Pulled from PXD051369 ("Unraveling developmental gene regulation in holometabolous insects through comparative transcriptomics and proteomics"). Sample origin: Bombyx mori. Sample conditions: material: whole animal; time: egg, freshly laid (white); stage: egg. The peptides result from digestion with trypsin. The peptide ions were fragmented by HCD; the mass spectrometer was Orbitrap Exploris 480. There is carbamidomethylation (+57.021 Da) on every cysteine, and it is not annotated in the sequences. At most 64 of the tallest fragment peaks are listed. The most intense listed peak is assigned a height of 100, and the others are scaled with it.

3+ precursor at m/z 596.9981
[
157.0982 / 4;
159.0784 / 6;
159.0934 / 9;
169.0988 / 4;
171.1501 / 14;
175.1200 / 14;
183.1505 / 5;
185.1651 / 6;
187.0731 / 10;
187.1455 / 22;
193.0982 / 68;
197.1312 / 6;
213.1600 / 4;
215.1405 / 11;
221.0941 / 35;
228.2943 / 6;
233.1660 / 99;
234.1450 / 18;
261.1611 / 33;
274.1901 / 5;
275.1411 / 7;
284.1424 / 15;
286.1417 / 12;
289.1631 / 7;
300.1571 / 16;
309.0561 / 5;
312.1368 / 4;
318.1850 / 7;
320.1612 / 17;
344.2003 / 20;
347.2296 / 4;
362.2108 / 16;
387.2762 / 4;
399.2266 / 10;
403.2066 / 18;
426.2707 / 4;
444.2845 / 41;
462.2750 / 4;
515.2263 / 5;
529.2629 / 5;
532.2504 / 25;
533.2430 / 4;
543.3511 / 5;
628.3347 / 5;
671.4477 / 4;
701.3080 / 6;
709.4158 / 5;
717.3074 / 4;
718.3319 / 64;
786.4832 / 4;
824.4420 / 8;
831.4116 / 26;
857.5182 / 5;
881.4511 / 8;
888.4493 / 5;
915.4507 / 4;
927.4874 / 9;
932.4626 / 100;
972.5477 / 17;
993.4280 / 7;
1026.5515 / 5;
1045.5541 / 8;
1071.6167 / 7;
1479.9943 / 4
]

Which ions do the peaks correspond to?
y2 (234.1450), y3 (347.2296), y4 (444.2845), y5 (543.3511), y6 (671.4477), y7 (786.4832), y8 (857.5182), y9 (972.5477), y10 (1071.6167), b2 (221.0941), b3 (320.1612), b9 (932.4626), y4-H2O (426.2707), a2 (193.0982), int VGE (286.1417), int GEL (300.1571), int VGEL (399.2266)

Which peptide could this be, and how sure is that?
GYVVGELVDADKVPISK
Conf.: secure
Further peaks fit a co-eluting peptide: FITLWENNR (2+), giving y1 (175.1200), b2 (261.1611), y2 (289.1631), b3 (362.2108), y3 (403.2066), y4 (532.2504), y5 (718.3319), y6 (831.4116), y8 (1045.5541)